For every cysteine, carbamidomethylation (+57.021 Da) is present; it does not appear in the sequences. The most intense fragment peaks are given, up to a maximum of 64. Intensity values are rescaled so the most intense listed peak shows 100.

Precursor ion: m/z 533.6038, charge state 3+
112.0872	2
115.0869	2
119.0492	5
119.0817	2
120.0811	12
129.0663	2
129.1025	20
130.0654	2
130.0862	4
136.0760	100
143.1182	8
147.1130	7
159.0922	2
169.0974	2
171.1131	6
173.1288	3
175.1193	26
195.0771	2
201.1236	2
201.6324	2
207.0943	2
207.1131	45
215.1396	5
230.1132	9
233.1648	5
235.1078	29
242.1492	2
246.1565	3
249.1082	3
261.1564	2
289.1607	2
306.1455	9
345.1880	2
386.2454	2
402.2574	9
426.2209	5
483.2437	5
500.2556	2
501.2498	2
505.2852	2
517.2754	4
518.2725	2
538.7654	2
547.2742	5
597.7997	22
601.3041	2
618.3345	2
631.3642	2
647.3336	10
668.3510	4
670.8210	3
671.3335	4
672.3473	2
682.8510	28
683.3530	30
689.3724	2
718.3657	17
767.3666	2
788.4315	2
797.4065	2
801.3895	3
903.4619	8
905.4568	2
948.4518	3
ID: YAAVTQFEATDARR
P(correct): 99%
Monoisotopic mass: 1597.7849 Da | Precursor mass error: +2.9 ppm | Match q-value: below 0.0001 | Observed mass: 1597.790 Da
Identified fragments: y1 = 175.1193 | y3 = 402.2574 | y3 2+ = 201.6324 | y5 = 618.3345 | y6 = 689.3724 | y6 2+ = 345.1880 | y8 2+ = 483.2437 | y9 2+ = 547.2742 | y10 2+ = 597.7997 | y11 2+ = 647.3336 | y12 2+ = 682.8510 | y13 2+ = 718.3657 | b2 = 235.1078 | b3 = 306.1455 | y4-NH3 = 500.2556 | y5-NH3 = 601.3041 | y6-NH3 = 672.3473 | y7-NH3 = 801.3895 | y8-NH3 = 948.4518 | y9-NH3 2+ = 538.7654 | a2 = 207.1131 | internal AV-CO = 143.1182 | internal AV = 171.1131 | internal VT-CO = 173.1288 | internal VT = 201.1236 | internal TQ = 230.1132 | internal AAV = 242.1492 | imm(R-NH3) = 112.0872 | imm(F) = 120.0811 | imm(Y) = 136.0760 | y12 2+ 13C = 683.3530

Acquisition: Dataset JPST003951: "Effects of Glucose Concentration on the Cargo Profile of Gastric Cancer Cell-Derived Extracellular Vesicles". The analysed material came from Mus musculus. The study asks how glucose availability shapes the cargo of extracellular vesicles released by gastric cancer cells. GAN-KP mouse gastric cancer cells were cultured in normal glucose, high glucose or long-term high glucose (a model of chronic diabetes), and EVs from the conditioned media were profiled by proteomics and transcriptomics. Experimental condition: strain: GAN-KP gastric cancer cells; material: extracellular vesicles from conditioned medium. Digestion protease: trypsin. The instrument was Q Exactive.